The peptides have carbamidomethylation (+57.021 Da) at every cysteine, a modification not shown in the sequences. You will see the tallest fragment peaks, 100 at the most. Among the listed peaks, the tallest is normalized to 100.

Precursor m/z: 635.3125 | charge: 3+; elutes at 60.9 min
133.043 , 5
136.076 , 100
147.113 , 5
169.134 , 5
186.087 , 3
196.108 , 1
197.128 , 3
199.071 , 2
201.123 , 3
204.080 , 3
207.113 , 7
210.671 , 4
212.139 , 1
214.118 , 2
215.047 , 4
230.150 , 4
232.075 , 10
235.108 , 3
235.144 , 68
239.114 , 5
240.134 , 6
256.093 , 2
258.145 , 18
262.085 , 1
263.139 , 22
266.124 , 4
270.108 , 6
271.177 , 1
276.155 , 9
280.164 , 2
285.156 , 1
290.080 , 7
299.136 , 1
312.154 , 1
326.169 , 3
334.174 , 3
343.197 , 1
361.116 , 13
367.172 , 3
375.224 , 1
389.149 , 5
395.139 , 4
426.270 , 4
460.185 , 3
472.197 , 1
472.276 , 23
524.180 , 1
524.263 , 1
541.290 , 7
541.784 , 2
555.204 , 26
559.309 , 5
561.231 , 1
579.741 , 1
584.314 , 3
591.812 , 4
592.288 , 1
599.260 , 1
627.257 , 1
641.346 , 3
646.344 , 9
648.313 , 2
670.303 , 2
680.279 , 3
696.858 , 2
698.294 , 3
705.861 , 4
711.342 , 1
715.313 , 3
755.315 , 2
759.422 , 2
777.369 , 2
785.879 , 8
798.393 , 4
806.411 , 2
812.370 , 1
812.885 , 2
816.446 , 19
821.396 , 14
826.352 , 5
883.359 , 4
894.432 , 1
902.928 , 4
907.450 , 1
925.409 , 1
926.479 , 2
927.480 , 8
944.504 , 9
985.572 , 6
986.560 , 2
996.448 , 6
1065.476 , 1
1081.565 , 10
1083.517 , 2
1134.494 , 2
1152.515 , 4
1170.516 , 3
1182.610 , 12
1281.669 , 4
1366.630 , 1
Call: VYACEVTHQGLSSPVT(+27.99)K (confidence 90%)
PTMs: formylation on T16
Molecular formula: C82H130N22O28S
Calculated mass: 1902.9146 Da
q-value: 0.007
Precursor neutral mass: 1902.916 Da
Assigned peaks: imm(C(cam)) at 133.043, imm(Y) at 136.076, y1 at 147.113, internal PV-CO at 169.134, internal QG at 186.087, internal PV at 197.128, internal VT at 201.123, internal AC-CO at 204.080, internal YA-CO at 207.113, internal AC at 232.075, internal YA at 235.108, a2 at 235.144, internal TH at 239.114, y2-H2O at 258.145, internal CE-CO at 262.085, b2 at 263.139, internal HQ at 266.124, y2 at 276.155, internal CE at 290.080, internal PVT(+27.99) at 326.169, b3 at 334.174, internal ACE at 361.116, internal THQ at 367.172, y3 at 375.224, internal CEV at 389.149, internal YAC at 395.139, internal ACEV at 460.185, y4 at 472.276, internal YACE at 524.180, y14 3+ at 524.263, y10 2+ at 541.290, y10 2+ M+1 at 541.784, y5 at 559.309, y11 2+ at 591.812, y12 2+ at 641.346, y6 at 646.344, y13-H2O 2+ at 696.858, y13 2+ at 705.861, y7 at 759.422, y14-NH3 2+ at 777.369, y14 2+ at 785.879, y15-NH3 2+ at 812.885, y8 at 816.446, y15 2+ at 821.396, y16 2+ at 902.928, y9-NH3 at 927.480, y9 at 944.504, y10 at 1081.565, y11 at 1182.610, y12 at 1281.669

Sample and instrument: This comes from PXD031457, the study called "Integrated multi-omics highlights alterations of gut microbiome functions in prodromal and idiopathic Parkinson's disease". Sample details: organism: human gut metagenome; material: feces. The enzyme used for digestion was trypsin. The instrument in this experiment was Q Exactive HF.